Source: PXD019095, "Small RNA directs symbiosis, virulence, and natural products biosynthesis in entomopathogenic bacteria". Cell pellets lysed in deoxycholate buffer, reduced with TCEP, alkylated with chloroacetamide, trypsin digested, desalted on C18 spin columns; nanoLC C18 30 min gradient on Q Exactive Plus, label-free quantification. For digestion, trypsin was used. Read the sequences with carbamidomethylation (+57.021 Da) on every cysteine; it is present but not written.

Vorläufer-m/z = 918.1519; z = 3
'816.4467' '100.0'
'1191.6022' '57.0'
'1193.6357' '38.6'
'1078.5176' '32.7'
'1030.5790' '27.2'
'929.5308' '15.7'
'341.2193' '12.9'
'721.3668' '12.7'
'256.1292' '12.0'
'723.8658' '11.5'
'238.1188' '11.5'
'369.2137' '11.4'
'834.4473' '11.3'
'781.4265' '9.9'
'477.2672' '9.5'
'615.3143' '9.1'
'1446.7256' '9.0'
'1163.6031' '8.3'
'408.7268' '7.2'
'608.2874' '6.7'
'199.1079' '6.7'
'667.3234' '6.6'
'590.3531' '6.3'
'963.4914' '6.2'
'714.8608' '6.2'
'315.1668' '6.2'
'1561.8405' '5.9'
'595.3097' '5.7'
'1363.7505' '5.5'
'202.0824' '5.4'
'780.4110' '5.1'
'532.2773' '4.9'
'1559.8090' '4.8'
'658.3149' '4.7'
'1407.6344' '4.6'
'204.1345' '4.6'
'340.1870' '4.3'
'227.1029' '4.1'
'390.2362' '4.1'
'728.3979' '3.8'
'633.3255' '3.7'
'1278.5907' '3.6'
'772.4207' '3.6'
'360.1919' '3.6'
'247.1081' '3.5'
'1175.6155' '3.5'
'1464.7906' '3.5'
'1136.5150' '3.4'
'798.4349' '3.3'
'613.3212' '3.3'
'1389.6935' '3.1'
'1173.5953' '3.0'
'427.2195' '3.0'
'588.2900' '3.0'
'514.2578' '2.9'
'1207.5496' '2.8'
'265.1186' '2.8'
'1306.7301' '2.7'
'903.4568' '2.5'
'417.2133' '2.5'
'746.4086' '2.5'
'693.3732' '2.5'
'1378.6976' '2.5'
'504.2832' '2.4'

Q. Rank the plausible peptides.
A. GNAEVHLIEDIPTGIYTIPEISSVGK
Reliability: high, 99%
Runners-up: none

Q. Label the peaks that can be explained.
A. {"816.45": "y8", "1191.60": "b11", "1193.64": "y11", "1078.52": "b10", "1030.58": "y10", "929.53": "y9", "721.37": "b7", "256.13": "PTG internal", "723.87": "b14^2+", "238.12": "PTG-18 internal", "369.21": "IPTG internal", "834.45": "b8", "781.43": "y15^2+", "477.27": "y5", "1446.73": "b14", "1163.60": "a11", "408.73": "y8^2+", "199.11": "PT internal", "590.35": "y6", "963.49": "b9", "714.86": "b14-18^2+", "1561.84": "y15", "1363.75": "y13", "780.41": "b15^2+", "532.28": "PTGIY internal", "1559.81": "b15", "204.13": "y2", "340.19": "IPE internal", "227.10": "PE internal", "390.24": "y4", "633.33": "PTGIYT internal", "772.42": "y15-18^2+", "247.11": "YT-18 internal", "1464.79": "y14", "798.43": "y8-18", "613.32": "PEISSV internal", "1389.69": "b13", "1173.60": "b11-18", "427.22": "DIPT internal", "514.26": "PEISS internal", "265.12": "YT internal", "1306.73": "y12", "903.46": "b17-18^2+", "693.37": "a7"}